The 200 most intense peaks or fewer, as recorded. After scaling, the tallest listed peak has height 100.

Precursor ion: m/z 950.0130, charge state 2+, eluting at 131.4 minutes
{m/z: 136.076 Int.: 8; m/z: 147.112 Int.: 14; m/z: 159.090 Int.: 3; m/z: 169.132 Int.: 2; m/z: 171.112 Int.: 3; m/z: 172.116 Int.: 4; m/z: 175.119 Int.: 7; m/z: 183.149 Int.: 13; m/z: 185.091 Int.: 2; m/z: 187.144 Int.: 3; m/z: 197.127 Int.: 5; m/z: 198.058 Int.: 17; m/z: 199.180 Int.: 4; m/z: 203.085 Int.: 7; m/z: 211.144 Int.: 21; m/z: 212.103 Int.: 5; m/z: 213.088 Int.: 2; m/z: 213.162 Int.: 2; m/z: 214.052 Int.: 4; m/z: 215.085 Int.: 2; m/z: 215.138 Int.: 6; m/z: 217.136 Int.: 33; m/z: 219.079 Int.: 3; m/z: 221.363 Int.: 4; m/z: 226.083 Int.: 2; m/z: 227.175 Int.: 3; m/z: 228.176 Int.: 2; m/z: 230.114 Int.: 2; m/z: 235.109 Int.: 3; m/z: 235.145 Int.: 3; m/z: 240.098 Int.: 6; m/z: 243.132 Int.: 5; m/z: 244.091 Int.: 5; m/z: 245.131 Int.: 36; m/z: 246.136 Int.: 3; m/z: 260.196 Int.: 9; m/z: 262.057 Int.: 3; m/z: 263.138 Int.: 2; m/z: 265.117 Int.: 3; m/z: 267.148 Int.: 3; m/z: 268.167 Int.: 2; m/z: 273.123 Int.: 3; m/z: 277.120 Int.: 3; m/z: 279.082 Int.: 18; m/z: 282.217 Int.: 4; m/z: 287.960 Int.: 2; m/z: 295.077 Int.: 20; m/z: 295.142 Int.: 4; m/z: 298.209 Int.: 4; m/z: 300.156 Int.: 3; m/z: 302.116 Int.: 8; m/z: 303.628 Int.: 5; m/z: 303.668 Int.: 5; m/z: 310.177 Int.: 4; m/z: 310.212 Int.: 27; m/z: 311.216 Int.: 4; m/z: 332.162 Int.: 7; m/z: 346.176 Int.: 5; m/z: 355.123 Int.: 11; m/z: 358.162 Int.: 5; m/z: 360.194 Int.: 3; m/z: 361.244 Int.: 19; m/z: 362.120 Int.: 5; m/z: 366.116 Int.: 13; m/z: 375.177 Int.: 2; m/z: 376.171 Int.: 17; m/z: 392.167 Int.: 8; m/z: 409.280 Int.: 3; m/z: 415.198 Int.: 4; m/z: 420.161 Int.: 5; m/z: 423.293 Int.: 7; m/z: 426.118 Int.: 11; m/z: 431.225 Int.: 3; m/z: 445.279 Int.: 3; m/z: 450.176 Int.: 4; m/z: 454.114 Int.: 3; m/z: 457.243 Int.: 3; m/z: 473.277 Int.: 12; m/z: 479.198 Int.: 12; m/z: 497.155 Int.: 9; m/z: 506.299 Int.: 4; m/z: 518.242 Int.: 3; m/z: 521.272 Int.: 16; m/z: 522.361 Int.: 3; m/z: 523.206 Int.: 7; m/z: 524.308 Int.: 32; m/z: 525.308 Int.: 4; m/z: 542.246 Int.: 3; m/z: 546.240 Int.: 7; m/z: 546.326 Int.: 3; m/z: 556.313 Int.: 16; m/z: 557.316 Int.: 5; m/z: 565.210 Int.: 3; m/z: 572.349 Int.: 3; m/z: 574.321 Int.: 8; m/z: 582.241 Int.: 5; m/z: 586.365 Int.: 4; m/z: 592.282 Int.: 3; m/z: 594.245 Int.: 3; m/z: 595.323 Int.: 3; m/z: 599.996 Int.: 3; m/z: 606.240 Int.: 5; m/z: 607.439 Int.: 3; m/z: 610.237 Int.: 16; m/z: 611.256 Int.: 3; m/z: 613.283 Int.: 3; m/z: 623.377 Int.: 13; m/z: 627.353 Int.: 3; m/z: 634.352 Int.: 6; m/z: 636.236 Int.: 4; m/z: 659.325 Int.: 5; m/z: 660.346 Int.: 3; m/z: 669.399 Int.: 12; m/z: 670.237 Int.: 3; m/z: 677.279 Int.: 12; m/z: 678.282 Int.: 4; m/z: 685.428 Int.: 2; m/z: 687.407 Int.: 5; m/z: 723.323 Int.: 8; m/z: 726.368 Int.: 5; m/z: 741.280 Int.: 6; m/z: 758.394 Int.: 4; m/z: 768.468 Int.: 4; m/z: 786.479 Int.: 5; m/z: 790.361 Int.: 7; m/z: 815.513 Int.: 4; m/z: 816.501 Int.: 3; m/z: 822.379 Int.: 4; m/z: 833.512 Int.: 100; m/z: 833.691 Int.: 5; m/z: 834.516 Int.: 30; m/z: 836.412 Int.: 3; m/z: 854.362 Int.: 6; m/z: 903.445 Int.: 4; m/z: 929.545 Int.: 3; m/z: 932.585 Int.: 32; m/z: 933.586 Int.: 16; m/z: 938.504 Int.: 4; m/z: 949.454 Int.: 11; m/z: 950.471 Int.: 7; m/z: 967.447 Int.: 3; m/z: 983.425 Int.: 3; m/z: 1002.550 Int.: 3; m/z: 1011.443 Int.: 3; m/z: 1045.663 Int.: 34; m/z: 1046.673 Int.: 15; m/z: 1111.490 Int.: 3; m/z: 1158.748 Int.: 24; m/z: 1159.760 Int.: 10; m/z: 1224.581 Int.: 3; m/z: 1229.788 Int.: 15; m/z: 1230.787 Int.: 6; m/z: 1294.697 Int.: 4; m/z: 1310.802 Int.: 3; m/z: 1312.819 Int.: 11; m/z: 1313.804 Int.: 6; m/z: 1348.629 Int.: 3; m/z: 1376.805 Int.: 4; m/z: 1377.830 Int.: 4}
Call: MLMM[+15.9949]M[+15.9949]ALLVPLVYTIK [fair]; else MLM[+15.9949]MM[+15.9949]ALLVPLVYTIK [speculative]
These differ only in where the modification sits.
Fragment matches for the first candidate:
| m/z | ion |
|---|---|
| 136.08 | immonium Y |
| 147.11 | y1 |
| 169.13 | internal VP-CO |
| 183.15 | internal PL-CO |
| 187.14 | internal TI-CO |
| 197.13 | internal VP |
| 199.18 | internal LL-CO |
| 211.14 | internal PL |
| 213.16 | internal LV |
| 215.14 | internal TI |
| 217.14 | a2 |
| 219.08 | internal M[+15.9949]A |
| 227.18 | internal LL |
| 235.15 | internal VY-CO |
| 245.13 | b2 |
| 246.14 | b2 13C |
| 260.20 | y2 |
| 263.14 | internal VY |
| 265.12 | internal YT |
| 279.08 | internal MM[+15.9949] |
| 295.08 | internal M[+15.9949]M[+15.9949] |
| 298.21 | internal ALL |
| 310.21 | internal LVP |
| 311.22 | internal LVP 13C |
| 332.16 | internal M[+15.9949]AL |
| 358.16 | b3-H2O |
| 361.24 | y3 |
| 366.12 | internal M[+15.9949]M[+15.9949]A |
| 376.17 | b3 |
| 392.17 | internal LMM[+15.9949] |
| 409.28 | internal VPLV |
| 423.29 | internal LLVP |
| 426.12 | internal MM[+15.9949]M[+15.9949] |
| 473.28 | internal PLVY |
| 479.20 | internal M[+15.9949]M[+15.9949]AL |
| 497.16 | internal MM[+15.9949]M[+15.9949]A |
| 506.30 | y4-H2O |
| 523.21 | b4 |
| 524.31 | y4 |
| 525.31 | y4 13C |
| 574.32 | internal PLVYT |
| 606.24 | b5-CH4SO |
| 623.38 | y5 |
| 670.24 | b5 |
| 677.28 | b6-CH4SO |
| 678.28 | b6-CH4SO 13C |
| 687.41 | internal PLVYTI |
| 741.28 | b6 |
| 790.36 | b7-CH4SO |
| 833.51 | y7 |
| 834.52 | y7 13C |
| 854.36 | b7 |
| 903.45 | b8-CH4SO |
| 932.59 | y8 |
| 933.59 | y8 13C |
| 967.45 | b8 |
| 1045.66 | y9 |
| 1046.67 | y9 13C |
| 1158.75 | y10 |
| 1159.76 | y10 13C |
| 1229.79 | y11 |
| 1230.79 | y11 13C |
| 1312.82 | y12-CH4SO |

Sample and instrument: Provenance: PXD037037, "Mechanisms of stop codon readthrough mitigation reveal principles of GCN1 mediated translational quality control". The study covers Caenorhabditis elegans and Homo sapiens. Proteins were subjected to digestion with trypsin. The spectra come from Q Exactive HF, and fragmentation was by HCD.